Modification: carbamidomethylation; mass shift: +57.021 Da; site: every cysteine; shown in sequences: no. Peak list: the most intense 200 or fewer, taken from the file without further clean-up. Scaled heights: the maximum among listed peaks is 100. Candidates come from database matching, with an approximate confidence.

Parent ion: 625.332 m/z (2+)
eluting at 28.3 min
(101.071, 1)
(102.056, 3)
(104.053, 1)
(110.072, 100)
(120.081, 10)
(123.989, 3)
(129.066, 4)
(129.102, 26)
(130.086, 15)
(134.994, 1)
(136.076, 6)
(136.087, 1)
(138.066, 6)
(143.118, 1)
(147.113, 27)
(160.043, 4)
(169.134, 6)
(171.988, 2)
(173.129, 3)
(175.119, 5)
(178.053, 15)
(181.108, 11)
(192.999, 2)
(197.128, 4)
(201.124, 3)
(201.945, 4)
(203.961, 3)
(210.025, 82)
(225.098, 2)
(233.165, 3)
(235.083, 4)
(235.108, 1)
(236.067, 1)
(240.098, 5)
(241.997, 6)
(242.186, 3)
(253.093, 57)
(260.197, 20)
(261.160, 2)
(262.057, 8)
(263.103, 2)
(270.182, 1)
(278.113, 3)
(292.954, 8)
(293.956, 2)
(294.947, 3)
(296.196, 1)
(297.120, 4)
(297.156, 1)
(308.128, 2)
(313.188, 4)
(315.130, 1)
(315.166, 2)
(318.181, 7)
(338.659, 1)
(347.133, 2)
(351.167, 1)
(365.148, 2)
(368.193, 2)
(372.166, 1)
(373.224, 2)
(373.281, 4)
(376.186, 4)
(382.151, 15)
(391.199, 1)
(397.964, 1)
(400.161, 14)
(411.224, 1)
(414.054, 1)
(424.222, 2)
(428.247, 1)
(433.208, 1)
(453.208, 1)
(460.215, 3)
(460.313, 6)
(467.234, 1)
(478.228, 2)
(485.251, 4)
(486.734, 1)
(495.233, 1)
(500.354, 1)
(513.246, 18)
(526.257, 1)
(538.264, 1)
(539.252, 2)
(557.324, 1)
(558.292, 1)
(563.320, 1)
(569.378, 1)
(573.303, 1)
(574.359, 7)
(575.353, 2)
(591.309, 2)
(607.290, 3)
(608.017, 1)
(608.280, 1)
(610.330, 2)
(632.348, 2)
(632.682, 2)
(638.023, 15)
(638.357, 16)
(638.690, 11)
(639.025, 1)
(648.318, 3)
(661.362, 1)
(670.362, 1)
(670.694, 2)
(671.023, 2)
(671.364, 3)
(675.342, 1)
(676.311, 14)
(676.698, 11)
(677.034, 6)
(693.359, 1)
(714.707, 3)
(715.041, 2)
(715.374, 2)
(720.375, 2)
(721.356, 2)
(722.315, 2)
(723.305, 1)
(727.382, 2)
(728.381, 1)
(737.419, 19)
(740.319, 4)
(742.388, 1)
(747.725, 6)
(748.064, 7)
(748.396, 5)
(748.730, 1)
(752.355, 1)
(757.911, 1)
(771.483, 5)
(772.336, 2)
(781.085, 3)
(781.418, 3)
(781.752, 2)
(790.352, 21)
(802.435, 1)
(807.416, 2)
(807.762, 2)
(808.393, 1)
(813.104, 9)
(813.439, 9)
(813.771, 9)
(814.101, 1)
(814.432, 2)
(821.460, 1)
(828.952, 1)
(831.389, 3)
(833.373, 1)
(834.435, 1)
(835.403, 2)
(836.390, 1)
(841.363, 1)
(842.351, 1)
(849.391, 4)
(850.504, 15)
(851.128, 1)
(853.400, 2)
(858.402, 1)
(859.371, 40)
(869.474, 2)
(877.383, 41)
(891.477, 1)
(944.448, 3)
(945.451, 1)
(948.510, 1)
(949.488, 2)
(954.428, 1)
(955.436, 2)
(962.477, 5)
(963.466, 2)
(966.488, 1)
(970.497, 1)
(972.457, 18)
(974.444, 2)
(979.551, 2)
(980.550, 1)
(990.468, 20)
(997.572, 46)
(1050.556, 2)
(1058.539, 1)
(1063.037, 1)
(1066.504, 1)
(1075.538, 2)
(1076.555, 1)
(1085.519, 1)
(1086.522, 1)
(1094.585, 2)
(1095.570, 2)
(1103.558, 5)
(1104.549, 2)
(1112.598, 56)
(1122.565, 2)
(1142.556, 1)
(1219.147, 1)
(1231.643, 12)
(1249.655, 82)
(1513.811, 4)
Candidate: HDFLYNSLLK
Certainty: 99%
Formula: C59H88N14O16
Calculated monoisotopic mass: 1248.6503 Da
Matched intensity: 62%
Bond coverage: 9 of 9
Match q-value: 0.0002
Organism: Acanthamoeba castellanii
Stretches of unproven order: none
Assigned peaks:
110.072,immonium H
120.081,immonium F
129.102,y1-H2O
130.086,y1-NH3
136.076,immonium Y
147.113,y1
173.129,int. SL-CO
201.124,int. SL
225.098,a2
233.165,int. FL-CO
235.083,b2-H2O
235.108,int. DF-CO
242.186,y2-H2O
253.093,b2
260.197,y2
261.160,int. FL
263.103,int. DF
278.113,int. YN
297.156,int. NSL-H2O
315.166,int. NSL
338.659,b5++
347.133,int. YNS-H2O
365.148,int. YNS
372.166,a3
373.281,y3
376.186,int. DFL
382.151,b3-H2O
391.199,int. LYN
400.161,b3
424.222,int. FLY
428.247,int. NSLL
460.313,y4
478.228,int. LYNS
485.251,a4
486.734,b8-H2O++
495.233,b4-H2O
513.246,b4
538.264,int. FLYN
539.252,int. DFLY
557.324,y5-NH3
574.359,y5
648.318,a5
676.311,b5
737.419,y6
772.336,b6-H2O
790.352,b6
849.391,a7
850.504,y7
859.371,b7-H2O
877.383,b7
962.477,a8
972.457,b8-H2O
990.468,b8
997.572,y8
1094.585,y9-H2O
1095.570,y9-NH3
1103.558,b9
1112.598,y9
1249.655,precursor

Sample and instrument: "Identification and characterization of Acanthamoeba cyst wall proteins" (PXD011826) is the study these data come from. Species: Acanthamoeba castellanii str. Neff. Conditions of this sample: strain: Neff; material: purified mature cyst walls. The digestion used trypsin.